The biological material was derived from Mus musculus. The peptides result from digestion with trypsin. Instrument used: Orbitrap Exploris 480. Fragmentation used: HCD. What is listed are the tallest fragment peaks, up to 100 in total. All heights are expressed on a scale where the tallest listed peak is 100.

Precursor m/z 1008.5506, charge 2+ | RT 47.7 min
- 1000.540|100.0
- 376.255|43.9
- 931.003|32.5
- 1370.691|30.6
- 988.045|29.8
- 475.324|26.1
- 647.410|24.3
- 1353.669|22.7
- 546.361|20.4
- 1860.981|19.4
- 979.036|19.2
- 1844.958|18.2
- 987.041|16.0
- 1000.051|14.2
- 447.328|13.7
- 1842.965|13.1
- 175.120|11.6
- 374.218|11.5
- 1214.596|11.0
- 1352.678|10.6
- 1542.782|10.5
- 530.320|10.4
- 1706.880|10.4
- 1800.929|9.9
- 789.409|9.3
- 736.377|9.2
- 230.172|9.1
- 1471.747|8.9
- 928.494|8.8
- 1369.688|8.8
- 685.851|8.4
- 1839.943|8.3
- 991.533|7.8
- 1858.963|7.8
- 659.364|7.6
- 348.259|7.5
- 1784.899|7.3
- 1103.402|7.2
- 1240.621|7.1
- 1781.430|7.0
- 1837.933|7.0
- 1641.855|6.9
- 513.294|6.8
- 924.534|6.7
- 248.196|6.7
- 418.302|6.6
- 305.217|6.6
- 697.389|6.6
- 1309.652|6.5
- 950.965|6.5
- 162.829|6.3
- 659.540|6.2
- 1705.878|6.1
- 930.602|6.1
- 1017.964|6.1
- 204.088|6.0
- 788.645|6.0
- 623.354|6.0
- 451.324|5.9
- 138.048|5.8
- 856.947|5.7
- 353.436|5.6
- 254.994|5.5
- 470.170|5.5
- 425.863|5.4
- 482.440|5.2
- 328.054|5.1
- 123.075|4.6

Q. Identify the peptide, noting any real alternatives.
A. (+304.21)-AVATPAAAAAEEERQAR
Match probability: 99%

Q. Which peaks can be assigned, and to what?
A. 175.120 = y1 +R; 374.218 = y3 +QA; 530.320 = y4 +R; 659.364 = y5 +E; 1369.688 = y13; 376.255 = b1 +(+304.21)-A; 475.324 = b2 +V; 546.361 = b3 +A; 647.410 = b4 +T; 513.294 = y4-NH3; 1352.678 = y13-NH3; 348.259 = a1; 447.328 = a2; 305.217 = cleaved tag

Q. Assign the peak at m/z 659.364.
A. m/z 659.364 = y5; the last 5 residues (ERQAR), charge 1+.

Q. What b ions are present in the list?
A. b1, b2, b3 and b4.

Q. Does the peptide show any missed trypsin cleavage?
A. 1, after R14.

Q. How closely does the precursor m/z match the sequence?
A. The mass error is +7.2 ppm, as the calculated m/z is 1008.5433.